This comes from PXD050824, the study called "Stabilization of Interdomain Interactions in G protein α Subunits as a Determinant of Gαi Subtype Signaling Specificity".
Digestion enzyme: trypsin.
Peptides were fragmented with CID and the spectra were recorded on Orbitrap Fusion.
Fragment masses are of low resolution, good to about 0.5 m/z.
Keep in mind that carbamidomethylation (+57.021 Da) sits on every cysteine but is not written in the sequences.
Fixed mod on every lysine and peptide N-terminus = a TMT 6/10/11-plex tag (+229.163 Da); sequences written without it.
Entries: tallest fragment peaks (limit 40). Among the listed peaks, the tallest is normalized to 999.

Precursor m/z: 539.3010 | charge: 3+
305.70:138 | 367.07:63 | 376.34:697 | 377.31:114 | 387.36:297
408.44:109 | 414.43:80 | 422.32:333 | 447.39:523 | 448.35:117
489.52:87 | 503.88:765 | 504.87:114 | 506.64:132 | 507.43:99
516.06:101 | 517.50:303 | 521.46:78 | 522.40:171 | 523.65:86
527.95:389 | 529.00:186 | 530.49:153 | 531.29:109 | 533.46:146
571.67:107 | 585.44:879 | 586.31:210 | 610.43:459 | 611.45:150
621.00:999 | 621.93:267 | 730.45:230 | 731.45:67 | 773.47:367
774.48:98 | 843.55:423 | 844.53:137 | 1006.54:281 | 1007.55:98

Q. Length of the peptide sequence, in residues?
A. Residue count: 9.

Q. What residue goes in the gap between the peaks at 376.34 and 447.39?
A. The residue matching the gap of 71.05 is alanine (A), residue mass 71.04.

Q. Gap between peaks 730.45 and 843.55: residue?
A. Observed 113.10, residue mass 113.08, matched to leucine or isoleucine (L/I).

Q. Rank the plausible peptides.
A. EWQGIYYAK, confident, 99%

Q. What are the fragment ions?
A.
305.70 y3++
376.34 y1+
377.31 y1+ M+1
387.36 y4++
422.32 b5++
447.39 y2+
448.35 y2+ M+1
503.88 b6++
517.50 a2+
533.46 precursor-H2O+++
585.44 b7++
610.43 y3+
611.45 y3+ M+1
621.00 b8++
730.45 b4+
731.45 b4+ M+1
773.47 y4+
774.48 y4+ M+1
843.55 b5+
844.53 b5+ M+1
1006.54 b6+
1007.55 b6+ M+1

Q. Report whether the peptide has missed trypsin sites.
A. None were missed.

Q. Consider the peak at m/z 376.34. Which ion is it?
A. The identity of the m/z 376.34 peak is y1+: the last residue (K), charge 1+.

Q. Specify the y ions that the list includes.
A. y1, y2, y3 and y4.